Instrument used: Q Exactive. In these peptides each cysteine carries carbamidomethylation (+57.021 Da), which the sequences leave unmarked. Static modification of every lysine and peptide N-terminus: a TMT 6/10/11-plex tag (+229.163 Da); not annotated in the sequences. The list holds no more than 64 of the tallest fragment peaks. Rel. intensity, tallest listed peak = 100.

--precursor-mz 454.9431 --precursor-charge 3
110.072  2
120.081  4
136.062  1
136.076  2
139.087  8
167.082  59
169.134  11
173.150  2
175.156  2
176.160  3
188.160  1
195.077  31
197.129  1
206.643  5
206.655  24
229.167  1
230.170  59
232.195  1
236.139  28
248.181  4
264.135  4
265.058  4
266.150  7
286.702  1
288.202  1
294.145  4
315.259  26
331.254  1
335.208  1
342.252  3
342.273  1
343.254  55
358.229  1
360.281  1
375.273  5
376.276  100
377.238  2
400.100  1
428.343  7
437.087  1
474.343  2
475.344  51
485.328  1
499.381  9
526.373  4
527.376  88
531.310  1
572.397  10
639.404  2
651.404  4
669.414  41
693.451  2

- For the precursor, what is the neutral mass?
  By the relation M = (m/z − 1.00728) × 3, M is 1361.807 Da.

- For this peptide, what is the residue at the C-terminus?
  That is lysine (K).

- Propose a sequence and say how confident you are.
  IIAPS(ph)PVK
Probability: 0.99

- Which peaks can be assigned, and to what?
  int. PV-CO (169.134); int. PV (197.129); intact tag (230.170); int. PS(ph) (265.058); y3^2+ (286.702); a1 (315.259); b1 (343.254); y1 (376.276); a2 (428.343); y2 (475.344); a3 (499.381); b3 (527.376); y3 (572.397); b5-H3PO4 (693.451)

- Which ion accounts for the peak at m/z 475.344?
  The identity of the m/z 475.344 peak is y2: the last 2 residues (VK), charge 1+.

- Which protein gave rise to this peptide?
  Band 4.1-like protein 4A (EPB41L4A, Q9HCS5), residues 385 to 392.